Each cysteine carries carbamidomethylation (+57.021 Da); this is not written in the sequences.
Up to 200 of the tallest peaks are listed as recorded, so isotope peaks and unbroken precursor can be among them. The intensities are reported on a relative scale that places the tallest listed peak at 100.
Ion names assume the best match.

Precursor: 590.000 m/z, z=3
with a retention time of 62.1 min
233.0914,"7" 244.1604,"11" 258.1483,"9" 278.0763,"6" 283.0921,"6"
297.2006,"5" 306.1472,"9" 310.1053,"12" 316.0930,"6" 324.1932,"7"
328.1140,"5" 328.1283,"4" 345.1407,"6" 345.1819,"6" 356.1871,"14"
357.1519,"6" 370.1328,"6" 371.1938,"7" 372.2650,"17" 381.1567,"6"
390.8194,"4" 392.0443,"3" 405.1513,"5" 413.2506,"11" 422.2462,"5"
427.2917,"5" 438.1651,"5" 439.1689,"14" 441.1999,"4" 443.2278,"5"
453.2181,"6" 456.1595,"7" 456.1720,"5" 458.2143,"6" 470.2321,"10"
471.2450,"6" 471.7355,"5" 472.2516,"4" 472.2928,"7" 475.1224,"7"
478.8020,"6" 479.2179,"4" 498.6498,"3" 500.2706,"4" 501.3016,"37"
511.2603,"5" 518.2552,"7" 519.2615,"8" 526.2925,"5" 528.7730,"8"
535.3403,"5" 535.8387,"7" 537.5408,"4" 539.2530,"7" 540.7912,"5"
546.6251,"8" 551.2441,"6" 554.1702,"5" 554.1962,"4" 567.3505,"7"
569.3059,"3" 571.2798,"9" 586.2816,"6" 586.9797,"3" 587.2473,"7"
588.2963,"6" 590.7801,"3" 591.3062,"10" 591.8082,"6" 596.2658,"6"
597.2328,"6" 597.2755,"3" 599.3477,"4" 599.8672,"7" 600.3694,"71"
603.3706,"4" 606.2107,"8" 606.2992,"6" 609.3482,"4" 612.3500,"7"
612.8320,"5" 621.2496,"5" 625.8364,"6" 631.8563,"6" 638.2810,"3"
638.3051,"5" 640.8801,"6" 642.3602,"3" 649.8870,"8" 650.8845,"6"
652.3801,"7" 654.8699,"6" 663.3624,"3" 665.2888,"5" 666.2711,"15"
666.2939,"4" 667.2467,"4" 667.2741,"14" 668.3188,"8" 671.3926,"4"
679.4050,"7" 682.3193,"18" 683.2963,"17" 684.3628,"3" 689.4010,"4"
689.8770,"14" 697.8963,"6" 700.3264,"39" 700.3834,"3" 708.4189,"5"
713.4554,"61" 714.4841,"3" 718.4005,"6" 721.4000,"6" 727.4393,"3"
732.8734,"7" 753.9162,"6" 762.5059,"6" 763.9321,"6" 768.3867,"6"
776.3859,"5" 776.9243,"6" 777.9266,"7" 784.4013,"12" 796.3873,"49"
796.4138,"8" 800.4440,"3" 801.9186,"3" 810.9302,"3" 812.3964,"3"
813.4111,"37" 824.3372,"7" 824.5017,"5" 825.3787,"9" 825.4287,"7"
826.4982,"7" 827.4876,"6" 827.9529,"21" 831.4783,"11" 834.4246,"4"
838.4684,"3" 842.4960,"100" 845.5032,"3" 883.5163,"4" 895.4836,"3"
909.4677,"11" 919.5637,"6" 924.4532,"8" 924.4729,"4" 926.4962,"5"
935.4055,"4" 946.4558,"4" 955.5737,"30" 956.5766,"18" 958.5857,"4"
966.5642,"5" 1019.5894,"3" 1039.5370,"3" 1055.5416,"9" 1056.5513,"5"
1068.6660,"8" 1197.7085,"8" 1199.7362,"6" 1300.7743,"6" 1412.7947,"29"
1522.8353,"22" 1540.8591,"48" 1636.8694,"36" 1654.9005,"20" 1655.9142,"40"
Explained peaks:
mz,ion
372.27,y3
501.30,y4
600.37,y5
713.46,y6
842.50,y7
955.57,y8
1068.67,y9
1197.71,y10
599.35,y10^2
649.89,y11^2
1412.79,y12
1540.86,y13
1654.90,y14
827.95,y14^2
356.19,b3
470.23,b4
571.28,b5
700.33,b6
813.41,b7
926.50,b8
1055.54,b9
824.50,y7-18
640.88,y11-18^2
697.90,y12-18^2
1522.84,y13-18
1636.87,y14-18
682.32,b6-18
683.30,b6-17
796.39,b7-17
909.47,b8-17
753.92,b13-18^2
345.14,internal NTE
357.15,internal NQN
471.25,internal ELVE
472.25,internal ELVE 13C
956.58,y8 13C
1056.55,b9 13C
Leading candidate: LNQNTEIIELVEKPK, 99%
Modifications: none
Stretches of unproven order: K13-K15

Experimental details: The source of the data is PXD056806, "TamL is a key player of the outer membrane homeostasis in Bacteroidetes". The sample analysed here came from Flavobacterium johnsoniae. Sample conditions: medium: CYE medium. Enzyme used for proteolysis: trypsin. Acquired on timsTOF Pro.